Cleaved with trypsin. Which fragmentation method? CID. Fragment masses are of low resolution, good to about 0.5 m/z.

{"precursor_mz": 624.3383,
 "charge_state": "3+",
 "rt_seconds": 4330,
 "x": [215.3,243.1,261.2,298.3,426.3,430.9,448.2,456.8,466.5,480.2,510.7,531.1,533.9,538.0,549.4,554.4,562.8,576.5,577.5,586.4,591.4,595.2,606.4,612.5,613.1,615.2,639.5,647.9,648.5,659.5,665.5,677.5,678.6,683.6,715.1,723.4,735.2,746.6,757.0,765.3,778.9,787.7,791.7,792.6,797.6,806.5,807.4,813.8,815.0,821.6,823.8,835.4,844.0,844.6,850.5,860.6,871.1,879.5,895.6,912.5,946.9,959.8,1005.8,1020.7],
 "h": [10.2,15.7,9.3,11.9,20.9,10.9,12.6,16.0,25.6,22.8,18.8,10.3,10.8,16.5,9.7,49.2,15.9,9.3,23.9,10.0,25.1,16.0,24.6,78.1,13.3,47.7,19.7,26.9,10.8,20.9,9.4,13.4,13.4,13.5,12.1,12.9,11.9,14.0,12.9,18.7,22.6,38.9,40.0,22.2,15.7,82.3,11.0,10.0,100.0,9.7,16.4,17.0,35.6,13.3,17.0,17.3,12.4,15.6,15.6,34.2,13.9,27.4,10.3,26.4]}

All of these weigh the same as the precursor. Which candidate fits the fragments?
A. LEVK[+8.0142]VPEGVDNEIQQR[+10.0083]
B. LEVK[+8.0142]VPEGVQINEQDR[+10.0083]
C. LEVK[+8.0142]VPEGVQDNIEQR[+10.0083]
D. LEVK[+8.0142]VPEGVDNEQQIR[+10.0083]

Answer: D, LEVK[+8.0142]VPEGVDNEQQIR[+10.0083]. b and y ion matches: 19 for A, 13 for B, 14 for C and 23 for D.

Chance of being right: 0.99
Identified fragments:
- 215.3: a2
- 243.1: b2
- 298.3: y2
- 426.3: y3
- 430.9: b8++
- 456.8: y7++
- 538.0: b10++
- 554.4: y4
- 577.5: b5
- 595.2: b11++
- 647.9: y11++
- 659.5: b12++
- 665.5: y5-H2O
- 683.6: y5
- 723.4: b13++
- 787.7: b14++
- 797.6: y6
- 815.0: y14++
- 844.0: b15++
- 860.6: b8
- 879.5: y15++
- 912.5: y7